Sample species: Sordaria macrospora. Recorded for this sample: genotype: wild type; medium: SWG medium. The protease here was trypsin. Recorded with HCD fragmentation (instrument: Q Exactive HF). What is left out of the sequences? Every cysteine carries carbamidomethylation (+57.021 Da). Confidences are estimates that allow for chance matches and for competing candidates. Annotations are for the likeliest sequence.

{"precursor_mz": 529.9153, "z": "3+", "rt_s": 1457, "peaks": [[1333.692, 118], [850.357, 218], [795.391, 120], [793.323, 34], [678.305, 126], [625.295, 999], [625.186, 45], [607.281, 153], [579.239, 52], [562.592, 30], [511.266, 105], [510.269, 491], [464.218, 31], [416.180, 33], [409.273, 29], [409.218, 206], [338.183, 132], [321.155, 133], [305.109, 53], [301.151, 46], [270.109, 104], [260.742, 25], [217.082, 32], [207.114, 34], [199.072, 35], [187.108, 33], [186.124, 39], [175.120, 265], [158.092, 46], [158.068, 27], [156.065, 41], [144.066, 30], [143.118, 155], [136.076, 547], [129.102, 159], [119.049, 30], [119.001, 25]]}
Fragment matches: 175.120 -> y1, 338.183 -> y2, 409.218 -> y3, 510.269 -> y4, 625.295 -> y5, 795.391 -> y7, 464.218 -> b4, 579.239 -> b5, 678.305 -> b6, 793.323 -> b7, 850.357 -> b8, 158.092 -> y1-17, 321.155 -> y2-17, 607.281 -> y5-18, 186.124 -> int GK, 199.072 -> int DT-18, 217.082 -> int DT, 301.151 -> int GKD, 416.180 -> int GKDD, 136.076 -> imm Y
Best match: YGKDDVDGIDTAYR
Confidence: high
Chemical formula: C68H102N18O26
Bond coverage: 10 of 13
Protein's organism: Sordaria macrospora
Precursor neutral mass: 1586.724 Da
Order not fixed by the main ion series: Y1-D4